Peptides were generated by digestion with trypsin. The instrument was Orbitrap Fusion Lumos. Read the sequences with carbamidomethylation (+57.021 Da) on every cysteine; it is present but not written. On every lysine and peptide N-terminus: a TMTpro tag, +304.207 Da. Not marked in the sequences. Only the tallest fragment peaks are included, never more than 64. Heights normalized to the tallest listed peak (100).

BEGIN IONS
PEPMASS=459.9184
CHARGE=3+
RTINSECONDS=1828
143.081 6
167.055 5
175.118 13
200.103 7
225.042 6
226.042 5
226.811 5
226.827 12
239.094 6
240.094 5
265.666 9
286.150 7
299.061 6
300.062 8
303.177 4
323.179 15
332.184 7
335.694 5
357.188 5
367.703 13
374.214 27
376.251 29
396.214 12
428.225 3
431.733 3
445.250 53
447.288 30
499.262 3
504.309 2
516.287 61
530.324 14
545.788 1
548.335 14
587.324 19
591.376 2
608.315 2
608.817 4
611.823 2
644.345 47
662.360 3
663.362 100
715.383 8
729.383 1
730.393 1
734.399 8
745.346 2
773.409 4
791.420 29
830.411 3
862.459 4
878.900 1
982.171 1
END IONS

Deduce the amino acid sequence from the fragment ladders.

Precursor (3+) at m/z 459.9184: neutral mass 1376.733 Da.

y ladder from the C-terminus, baseline water + proton = 19.018:
y1 175.118: +156.100 = R
y2 303.177: +128.059 = Q
y3 374.214: +71.037 = A
y4 445.250: +71.036 = A
y5 516.287: +71.037 = A
y6 587.324: +71.037 = A
y7 644.345: +57.021 = G
y8 715.383: +71.038 = A
y9 830.411: +115.028 = D
Step from the last y ion to MH+: 547.33 = a gap, perhaps R + S, after taking off the terminal +304.21

b series, read from the N-terminus, starting from a proton (1.007):
b1 376.251: +375.244 = A with the terminal +304.21
b2 447.288: +71.037 = A
b3 548.335: +101.047 = T
b4 663.362: +115.027 = D
b5 734.399: +71.037 = A
b6 791.420: +57.021 = G
b7 862.459: +71.039 = A

Assigned peptide AATDAGAAAAQR, theoretical mass 1376.733 Da.

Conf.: 99%
Fragment matches: {"143.081": "internal-AA", "175.118": "y1+", "200.103": "internal-AQ", "286.150": "y2-NH3+", "303.177": "y2+", "357.188": "y3-NH3+", "374.214": "y3+", "376.251": "b1+", "428.225": "y4-NH3+", "445.250": "y4+", "447.288": "b2+", "499.262": "y5-NH3+", "516.287": "y5+", "530.324": "b3-H2O+", "548.335": "b3+", "587.324": "y6+", "644.345": "y7+", "663.362": "b4+", "715.383": "y8+", "734.399": "b5+", "773.409": "b6-H2O+", "791.420": "b6+", "830.411": "y9+", "862.459": "b7+"}